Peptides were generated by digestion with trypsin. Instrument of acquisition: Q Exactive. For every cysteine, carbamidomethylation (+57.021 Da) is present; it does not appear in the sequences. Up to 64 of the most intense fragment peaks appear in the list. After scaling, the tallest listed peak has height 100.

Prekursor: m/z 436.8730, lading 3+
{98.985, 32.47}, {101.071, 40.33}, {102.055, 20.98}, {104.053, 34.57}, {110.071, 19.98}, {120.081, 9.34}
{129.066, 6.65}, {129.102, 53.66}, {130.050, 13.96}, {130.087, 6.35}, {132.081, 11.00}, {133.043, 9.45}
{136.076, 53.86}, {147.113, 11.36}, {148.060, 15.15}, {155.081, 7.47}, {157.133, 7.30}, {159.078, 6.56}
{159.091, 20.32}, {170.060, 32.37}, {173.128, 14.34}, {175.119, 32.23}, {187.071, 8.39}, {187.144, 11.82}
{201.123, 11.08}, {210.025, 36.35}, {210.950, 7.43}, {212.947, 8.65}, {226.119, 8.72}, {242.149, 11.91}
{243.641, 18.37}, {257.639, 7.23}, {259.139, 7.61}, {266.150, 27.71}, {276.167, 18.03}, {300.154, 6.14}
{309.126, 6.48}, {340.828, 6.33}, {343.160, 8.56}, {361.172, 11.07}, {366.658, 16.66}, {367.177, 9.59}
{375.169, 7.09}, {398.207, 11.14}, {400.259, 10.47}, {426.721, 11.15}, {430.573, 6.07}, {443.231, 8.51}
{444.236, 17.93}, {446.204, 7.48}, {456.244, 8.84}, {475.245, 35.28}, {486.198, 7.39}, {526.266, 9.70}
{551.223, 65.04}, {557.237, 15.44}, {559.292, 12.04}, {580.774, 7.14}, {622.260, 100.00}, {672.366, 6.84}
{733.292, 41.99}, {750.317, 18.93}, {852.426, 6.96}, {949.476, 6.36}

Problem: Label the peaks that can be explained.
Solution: y1 +R (175.119), y2 +T (276.167), y4 +DC (551.223), y5 +A (622.260), y6 +Q (750.317), b3 +MKD (375.169), b4 +A (446.204), b5 +L (559.292), y2-NH3 (259.139), y6-NH3 (733.292), y6-H2O²⁺ (366.658), y10-NH3²⁺ (580.774), internal-DAL (300.154), imm(Q) (101.071), imm(M) (104.053), imm(C(cam)) (133.043)

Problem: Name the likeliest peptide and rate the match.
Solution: {"MKDALQADCTR": 0.99}

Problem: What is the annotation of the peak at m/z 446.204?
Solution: What appears at m/z 446.204 is b4, namely the first 4 residues (MKDA), charge 1+.

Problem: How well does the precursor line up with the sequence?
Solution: The calculated value is m/z 436.8727, and the resulting error is +0.7 ppm.

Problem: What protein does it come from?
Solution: (thale cress) hypothetical protein (AN1_LOCUS7394, A0A654ERL1), residues 172 to 182; number of other genes with the same peptide: 2.